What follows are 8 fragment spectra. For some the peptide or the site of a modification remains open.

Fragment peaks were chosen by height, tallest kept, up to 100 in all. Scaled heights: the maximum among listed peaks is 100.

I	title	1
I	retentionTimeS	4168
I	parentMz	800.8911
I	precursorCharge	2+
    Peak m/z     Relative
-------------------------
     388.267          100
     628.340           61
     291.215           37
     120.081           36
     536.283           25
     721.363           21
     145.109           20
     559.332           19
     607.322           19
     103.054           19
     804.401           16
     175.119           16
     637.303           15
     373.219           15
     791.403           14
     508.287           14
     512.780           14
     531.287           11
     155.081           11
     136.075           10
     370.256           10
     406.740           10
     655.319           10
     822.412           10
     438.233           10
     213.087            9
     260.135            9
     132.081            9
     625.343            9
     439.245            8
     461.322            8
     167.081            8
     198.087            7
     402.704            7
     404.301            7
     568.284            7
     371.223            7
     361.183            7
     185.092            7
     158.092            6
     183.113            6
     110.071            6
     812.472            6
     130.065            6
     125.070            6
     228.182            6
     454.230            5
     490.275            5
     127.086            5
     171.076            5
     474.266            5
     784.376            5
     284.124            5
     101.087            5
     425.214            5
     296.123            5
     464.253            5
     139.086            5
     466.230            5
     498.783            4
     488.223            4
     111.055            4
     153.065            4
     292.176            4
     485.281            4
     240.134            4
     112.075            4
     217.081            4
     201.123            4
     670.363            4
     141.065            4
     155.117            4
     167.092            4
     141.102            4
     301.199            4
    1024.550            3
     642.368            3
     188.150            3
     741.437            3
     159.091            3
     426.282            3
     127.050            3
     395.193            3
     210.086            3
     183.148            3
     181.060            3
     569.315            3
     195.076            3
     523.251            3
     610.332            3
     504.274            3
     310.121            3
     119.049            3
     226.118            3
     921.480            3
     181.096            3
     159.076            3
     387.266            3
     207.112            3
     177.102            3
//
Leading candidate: none found

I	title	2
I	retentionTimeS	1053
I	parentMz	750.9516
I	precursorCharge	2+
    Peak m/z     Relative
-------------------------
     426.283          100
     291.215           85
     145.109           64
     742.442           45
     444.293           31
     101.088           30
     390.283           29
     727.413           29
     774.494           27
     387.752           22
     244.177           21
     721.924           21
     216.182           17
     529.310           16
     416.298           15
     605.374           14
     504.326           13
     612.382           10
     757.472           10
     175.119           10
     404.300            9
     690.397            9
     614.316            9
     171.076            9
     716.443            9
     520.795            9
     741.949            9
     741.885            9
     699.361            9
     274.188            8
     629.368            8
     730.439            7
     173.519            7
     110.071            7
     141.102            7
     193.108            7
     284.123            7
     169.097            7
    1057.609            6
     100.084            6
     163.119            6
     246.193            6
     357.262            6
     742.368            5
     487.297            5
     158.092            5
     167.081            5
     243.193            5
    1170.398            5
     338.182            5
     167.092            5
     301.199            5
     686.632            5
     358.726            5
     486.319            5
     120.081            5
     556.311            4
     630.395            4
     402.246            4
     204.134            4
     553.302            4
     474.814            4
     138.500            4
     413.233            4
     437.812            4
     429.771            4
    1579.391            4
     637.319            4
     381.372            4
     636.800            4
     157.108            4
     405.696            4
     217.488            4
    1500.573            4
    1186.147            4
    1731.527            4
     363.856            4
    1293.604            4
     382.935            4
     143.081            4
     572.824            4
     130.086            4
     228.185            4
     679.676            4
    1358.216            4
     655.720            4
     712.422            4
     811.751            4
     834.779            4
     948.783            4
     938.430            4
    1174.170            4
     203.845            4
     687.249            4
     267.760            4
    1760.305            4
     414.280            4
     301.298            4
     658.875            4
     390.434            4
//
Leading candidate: no confident match

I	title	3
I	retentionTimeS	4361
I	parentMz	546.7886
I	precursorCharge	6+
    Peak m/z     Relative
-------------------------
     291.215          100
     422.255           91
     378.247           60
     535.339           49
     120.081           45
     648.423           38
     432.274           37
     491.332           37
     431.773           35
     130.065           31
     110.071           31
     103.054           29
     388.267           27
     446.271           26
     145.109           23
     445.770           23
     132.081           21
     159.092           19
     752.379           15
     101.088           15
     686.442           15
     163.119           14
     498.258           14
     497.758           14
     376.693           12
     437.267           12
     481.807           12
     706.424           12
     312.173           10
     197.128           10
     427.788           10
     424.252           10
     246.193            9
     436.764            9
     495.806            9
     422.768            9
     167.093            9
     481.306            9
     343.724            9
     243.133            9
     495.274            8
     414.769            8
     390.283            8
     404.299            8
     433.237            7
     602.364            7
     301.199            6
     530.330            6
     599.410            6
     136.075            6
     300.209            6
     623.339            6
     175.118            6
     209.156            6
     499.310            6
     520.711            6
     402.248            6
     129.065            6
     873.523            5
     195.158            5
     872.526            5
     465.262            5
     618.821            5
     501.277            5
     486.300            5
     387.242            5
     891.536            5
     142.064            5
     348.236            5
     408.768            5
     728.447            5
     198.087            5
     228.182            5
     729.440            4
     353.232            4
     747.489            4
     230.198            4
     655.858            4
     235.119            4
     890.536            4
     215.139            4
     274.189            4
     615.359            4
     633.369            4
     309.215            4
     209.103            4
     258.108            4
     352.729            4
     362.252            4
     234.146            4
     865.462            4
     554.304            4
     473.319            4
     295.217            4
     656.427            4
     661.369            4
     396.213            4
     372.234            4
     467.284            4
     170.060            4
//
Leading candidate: no peptide assigned

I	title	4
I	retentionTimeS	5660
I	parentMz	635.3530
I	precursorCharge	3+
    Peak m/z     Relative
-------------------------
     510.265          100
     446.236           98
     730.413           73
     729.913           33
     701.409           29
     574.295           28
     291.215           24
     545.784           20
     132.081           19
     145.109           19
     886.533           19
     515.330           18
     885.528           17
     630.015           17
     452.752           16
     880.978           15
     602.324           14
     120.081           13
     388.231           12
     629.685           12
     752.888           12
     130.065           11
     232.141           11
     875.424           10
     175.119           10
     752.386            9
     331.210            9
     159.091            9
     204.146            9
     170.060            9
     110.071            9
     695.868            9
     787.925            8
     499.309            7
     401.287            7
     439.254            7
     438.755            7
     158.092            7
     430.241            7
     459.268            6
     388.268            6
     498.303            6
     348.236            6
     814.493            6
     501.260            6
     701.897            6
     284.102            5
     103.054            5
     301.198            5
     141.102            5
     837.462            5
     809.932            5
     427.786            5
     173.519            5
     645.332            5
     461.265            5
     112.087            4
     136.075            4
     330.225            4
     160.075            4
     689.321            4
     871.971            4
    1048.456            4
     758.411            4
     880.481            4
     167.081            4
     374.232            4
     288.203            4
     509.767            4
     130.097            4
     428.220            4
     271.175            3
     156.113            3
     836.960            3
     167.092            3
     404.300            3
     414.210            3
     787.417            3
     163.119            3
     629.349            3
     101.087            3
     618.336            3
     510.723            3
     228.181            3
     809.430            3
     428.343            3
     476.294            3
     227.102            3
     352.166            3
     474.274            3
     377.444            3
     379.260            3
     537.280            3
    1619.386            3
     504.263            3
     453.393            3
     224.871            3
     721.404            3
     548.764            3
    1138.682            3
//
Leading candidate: unidentified

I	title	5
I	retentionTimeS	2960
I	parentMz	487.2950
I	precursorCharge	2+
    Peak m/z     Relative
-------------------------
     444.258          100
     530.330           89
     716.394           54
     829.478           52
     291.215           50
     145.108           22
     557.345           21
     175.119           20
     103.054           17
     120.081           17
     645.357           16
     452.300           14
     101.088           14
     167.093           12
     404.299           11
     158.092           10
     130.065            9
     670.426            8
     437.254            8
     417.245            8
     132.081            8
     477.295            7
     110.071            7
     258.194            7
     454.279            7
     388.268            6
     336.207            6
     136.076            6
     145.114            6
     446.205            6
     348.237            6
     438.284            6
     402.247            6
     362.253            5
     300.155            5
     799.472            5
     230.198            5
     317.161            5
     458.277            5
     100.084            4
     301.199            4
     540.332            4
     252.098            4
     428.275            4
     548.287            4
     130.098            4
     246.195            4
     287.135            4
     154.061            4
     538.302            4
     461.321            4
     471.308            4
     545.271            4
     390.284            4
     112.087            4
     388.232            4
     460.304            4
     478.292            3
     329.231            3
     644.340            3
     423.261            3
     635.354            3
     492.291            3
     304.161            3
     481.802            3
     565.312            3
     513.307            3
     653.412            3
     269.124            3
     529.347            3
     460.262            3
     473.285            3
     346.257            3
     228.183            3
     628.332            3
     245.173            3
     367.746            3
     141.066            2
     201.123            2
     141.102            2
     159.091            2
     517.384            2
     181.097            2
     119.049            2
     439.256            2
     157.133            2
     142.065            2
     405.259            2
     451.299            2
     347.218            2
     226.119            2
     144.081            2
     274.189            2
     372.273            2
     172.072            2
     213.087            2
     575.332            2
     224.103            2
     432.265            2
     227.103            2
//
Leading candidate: (+144.10)-LADLIER
Est. probability: 90%
Not ruled out: none
Peak annotations: 112.087 is Imm-R-NH3, 145.108 is intact tag, 158.092 is y1-NH3, 175.119 is y1, 230.198 is a1, 258.194 is b1, 287.135 is y2-NH3, 300.155 is int. ADL, 304.161 is y2, 329.231 is b2, 417.245 is y3, 444.258 is b3, 478.292 is prec-H2O++, 513.307 is y4-NH3, 529.347 is a4, 530.330 is y4, 557.345 is b4, 628.332 is y5-NH3, 645.357 is y5, 670.426 is b5, 716.394 is y6, 799.472 is b6

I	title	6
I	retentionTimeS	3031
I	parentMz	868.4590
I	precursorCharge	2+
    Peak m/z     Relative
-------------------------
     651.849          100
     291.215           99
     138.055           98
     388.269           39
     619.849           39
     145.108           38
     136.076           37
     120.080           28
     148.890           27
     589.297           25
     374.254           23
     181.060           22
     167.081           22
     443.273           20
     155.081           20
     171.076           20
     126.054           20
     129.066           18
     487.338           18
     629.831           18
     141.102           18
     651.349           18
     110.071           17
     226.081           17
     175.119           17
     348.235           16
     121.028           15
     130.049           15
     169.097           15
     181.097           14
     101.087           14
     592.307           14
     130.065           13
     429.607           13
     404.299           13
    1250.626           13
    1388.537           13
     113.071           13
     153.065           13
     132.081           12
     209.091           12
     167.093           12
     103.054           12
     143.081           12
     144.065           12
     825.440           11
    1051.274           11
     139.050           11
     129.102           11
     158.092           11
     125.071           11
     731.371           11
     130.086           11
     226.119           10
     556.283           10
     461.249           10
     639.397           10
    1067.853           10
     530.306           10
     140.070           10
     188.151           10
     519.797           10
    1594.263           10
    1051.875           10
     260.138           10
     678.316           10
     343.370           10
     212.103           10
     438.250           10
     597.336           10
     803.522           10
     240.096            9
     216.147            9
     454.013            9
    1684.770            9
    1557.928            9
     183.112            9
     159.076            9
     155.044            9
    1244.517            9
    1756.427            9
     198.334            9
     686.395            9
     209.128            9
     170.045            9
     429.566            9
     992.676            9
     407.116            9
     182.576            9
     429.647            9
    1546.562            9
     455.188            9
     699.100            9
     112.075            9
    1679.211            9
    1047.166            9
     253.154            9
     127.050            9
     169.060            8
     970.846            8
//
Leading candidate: no peptide assigned

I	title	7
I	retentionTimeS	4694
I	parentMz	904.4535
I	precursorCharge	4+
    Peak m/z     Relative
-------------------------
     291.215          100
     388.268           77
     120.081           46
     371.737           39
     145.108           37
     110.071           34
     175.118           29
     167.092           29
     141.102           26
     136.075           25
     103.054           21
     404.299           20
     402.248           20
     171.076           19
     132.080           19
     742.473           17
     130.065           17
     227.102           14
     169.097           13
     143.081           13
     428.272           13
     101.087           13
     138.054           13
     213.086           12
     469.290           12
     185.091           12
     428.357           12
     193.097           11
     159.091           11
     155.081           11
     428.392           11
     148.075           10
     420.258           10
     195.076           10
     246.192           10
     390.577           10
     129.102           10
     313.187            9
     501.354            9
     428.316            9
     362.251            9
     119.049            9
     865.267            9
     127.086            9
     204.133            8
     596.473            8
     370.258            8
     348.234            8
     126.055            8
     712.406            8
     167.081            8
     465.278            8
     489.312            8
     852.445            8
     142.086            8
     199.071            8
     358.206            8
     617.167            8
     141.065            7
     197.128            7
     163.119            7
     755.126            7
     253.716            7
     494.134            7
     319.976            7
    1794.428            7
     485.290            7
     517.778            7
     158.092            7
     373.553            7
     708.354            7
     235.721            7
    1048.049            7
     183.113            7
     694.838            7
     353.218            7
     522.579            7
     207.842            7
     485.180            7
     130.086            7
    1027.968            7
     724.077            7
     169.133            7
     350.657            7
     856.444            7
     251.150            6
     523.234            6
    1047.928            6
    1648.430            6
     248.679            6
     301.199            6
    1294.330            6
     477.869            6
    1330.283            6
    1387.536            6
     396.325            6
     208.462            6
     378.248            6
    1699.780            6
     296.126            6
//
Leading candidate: no confident match

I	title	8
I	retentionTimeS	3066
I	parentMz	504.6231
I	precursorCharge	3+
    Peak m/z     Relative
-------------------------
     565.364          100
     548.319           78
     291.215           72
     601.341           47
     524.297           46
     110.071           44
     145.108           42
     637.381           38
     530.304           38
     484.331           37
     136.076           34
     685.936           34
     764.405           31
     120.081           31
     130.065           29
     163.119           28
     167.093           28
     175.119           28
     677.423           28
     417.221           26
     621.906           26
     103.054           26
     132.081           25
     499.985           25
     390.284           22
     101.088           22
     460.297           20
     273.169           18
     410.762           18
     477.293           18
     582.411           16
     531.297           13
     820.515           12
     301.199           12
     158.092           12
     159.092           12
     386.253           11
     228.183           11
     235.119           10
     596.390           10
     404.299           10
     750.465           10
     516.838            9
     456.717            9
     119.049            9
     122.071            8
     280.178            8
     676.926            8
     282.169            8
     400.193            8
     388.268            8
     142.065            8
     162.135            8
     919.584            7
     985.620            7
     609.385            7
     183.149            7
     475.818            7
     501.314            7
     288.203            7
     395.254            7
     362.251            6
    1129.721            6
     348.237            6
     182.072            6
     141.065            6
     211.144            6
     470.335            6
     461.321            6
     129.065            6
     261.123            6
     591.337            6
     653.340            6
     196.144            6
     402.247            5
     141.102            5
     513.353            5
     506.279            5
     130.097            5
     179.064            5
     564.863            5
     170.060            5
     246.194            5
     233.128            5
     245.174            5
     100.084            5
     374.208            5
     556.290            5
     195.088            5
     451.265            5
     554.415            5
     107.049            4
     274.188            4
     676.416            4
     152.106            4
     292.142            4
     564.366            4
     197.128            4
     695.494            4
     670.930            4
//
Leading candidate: none found

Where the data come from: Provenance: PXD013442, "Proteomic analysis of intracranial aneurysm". The sample is from Homo sapiens. The sample: material: brain vessel tissue; groups in itraq mix: control and three intracranial aneurysm subgroups (pooled). The digesting enzyme was trypsin. Fragmentation was carried out by HCD, with LTQ Orbitrap as the instrument.